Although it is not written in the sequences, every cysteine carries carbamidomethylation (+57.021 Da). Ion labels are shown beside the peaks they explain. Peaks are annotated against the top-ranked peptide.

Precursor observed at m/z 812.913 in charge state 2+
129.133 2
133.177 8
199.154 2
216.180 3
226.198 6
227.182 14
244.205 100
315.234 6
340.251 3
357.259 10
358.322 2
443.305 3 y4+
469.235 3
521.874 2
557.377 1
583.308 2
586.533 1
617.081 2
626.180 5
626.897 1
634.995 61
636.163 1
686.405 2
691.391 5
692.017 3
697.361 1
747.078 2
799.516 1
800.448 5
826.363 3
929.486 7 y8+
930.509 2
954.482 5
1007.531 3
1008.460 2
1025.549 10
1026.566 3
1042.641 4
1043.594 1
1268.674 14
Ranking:
1. DQIPELENNEKAPK, tentative, 60%
2. none of these, tentative, 40%

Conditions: Experimental condition: run type: standard. The technique used to fragment the peptides was HCD. The peptides are synthetic standards.